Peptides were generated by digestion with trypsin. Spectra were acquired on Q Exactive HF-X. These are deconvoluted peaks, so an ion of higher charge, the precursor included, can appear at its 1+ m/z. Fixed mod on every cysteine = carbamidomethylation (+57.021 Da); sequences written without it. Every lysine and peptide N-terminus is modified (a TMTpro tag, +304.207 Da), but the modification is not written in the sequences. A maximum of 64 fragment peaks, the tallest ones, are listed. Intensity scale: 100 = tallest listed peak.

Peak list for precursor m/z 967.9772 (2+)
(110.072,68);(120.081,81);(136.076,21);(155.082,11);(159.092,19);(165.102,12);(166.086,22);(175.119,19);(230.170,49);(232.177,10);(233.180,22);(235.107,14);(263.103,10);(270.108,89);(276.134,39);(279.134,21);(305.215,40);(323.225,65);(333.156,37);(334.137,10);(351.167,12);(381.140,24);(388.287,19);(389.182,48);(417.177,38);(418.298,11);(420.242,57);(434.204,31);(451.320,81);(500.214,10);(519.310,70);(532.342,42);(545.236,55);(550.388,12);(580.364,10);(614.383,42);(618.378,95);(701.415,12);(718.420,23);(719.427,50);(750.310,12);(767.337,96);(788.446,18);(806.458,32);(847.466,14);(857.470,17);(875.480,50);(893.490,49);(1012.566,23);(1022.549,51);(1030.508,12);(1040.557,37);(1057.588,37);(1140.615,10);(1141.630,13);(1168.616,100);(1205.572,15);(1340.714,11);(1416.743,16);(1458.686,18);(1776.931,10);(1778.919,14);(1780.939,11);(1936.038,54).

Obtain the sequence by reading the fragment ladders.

Neutral mass 1933.940 Da (precursor m/z 967.9772, 2+).

y series, read from the C-terminus, starting from water plus a proton (19.018):
y1 166.086: +147.068 = F
y3 351.167: +185.081 = a gap, perhaps A + N, or G + Q
y(n) 767.337: +416.170 = residues not identified by this step
From the final y ion to the whole peptide (MH+): 1167.61 = residues not identified by this step

From the N-terminus, the b series, with one proton (1.007) as its origin:
b1 420.242: +419.235 = D with the terminal +304.21
b2 519.310: +99.068 = V
b3 618.378: +99.068 = V
b4 719.427: +101.049 = T
b5 806.458: +87.031 = S
b6 893.490: +87.032 = S
b7 1040.557: +147.067 = F
b8 1168.616: +128.059 = Q

Sequence with mass gaps: DVVTSSFQ[gap 416.170][gap 185.081]F.

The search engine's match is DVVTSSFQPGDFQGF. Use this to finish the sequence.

PGDF accounts for the 416.170 gap (calc. 416.170).
QG accounts for the 185.081 gap (calc. 185.080).
Whole peptide: calculated 1933.938 Da, measured 1933.940.

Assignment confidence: firm
Labelled peaks:
* 120.08 = immonium F
* 155.08 = int. PG
* 166.09 = y1
* 235.11 = int. SF
* 263.10 = int. DF
* 270.11 = int. PGD
* 276.13 = int. FQ
* 305.22 = whole tag
* 333.16 = y3-H2O
* 334.14 = y3-NH3
* 351.17 = y3
* 417.18 = int. PGDF
* 420.24 = b1
* 519.31 = b2
* 545.24 = int. PGDFQ
* 618.38 = b3
* 701.42 = b4-H2O
* 719.43 = b4
* 750.31 = y7-NH3
* 767.34 = y7
* 788.45 = b5-H2O
* 806.46 = b5
* 875.48 = b6-H2O
* 893.49 = b6
* 1012.57 = a7
* 1022.55 = b7-H2O
* 1040.56 = b7
* 1140.62 = a8
* 1168.62 = b8